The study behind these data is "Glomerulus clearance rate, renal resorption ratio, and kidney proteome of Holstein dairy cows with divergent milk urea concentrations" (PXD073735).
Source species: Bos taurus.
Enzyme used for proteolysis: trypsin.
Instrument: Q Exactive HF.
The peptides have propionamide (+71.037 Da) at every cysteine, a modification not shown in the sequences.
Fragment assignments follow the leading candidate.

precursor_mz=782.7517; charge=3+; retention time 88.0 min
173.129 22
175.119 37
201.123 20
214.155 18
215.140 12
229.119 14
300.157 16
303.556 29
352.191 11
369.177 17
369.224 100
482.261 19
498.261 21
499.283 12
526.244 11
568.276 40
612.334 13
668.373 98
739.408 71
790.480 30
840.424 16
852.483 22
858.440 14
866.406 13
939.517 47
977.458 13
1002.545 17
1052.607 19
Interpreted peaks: {"173.129": "SI-CO internal", "175.119": "y1+", "201.123": "SI internal", "214.155": "a2+", "229.119": "DL internal", "300.157": "GLE internal", "352.191": "y3-NH3+", "369.177": "b4-NH3+", "369.224": "y3+", "482.261": "b5-NH3+", "498.261": "y4+", "499.283": "b5+", "612.334": "y12-NH3++", "668.373": "y6+", "739.408": "y7+", "840.424": "b8-H2O+", "852.483": "y8+", "858.440": "b8+", "939.517": "y9+", "1052.607": "y10+"}
Putative peptide: QLGSIMDLFTTSLSLAGLEPPR
ID confidence: fairly confident, 90%
Runners-up: -
Precursor error: +1.4 ppm
Matched intensity: 78%
Bonds covered: 10 of 21
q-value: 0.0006
Protein match: N-acetylgalactosamine-6-sulfatase (GALNS, A0AAA9U1E9)
Position in protein: 409-430
Species: Bos taurus
Observed mass: 2345.233 Da
Termini: one end was not made by the enzyme
Stretches of unproven order: Q1-I5, M6-L8, F9-S12, G17-L18